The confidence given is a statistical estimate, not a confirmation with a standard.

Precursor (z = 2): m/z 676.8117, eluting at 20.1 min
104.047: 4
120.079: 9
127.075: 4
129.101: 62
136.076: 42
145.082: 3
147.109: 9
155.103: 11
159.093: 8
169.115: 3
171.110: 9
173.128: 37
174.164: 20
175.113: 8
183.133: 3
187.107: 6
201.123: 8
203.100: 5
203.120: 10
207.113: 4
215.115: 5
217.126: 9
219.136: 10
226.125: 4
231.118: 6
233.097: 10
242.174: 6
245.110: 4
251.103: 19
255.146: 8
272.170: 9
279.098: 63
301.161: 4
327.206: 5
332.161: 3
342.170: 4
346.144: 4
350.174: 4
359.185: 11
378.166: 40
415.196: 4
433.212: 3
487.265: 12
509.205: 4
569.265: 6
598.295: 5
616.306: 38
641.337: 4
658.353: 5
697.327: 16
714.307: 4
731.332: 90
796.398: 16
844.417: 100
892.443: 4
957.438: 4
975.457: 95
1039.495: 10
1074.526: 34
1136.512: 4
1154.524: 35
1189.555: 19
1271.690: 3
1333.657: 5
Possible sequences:
  YDVMIDEQSPR	99%
Modified residues: none; Monoisotopic mass: 1351.6078 Da; Mass error: +0.8 ppm; Matched intensity: 60%; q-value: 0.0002
Identified fragments:
m/z 844.417: y7
m/z 975.457: y8
m/z 731.332: y6
m/z 279.098: b2
m/z 136.076: Imm-Y
m/z 378.166: b3
m/z 616.306: y5
m/z 1074.526: y9
m/z 1189.555: y10
m/z 251.103: a2
m/z 487.265: y4
m/z 203.120: internal-VM-CO
m/z 272.170: y2
m/z 255.146: y2-NH3
m/z 231.118: internal-VM
m/z 598.295: y5-H2O
m/z 714.307: y6-NH3
m/z 350.174: a3
m/z 509.205: b4
m/z 346.144: internal-DVM
m/z 957.438: y8-H2O

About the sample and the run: Digestion protease: trypsin.